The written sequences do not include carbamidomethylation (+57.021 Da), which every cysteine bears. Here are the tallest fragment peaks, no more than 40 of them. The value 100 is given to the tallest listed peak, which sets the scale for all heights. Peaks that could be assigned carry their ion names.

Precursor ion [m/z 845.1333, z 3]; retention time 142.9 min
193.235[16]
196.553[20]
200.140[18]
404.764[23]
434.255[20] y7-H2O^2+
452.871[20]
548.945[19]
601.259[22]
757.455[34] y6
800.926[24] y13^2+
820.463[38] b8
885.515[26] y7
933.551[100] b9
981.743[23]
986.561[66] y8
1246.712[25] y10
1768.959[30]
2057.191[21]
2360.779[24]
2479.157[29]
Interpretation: LQLGTHGLLPPCFITQEVQLLR
How sure: highly likely, 90%
Modifications: only the fixed ones
Molecular formula: C115H189N31O31S
Precursor mass error: -4.2 ppm
Explained intensity: 56%
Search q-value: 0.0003
Neutral mass: 2532.378 Da

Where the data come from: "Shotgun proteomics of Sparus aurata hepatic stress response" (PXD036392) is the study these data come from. Derived from Sparus aurata. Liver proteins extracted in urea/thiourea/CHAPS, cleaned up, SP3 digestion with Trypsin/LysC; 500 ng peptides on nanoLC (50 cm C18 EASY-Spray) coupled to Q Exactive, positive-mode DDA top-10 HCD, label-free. For digestion, trypsin was used. Instrument used: Q Exactive.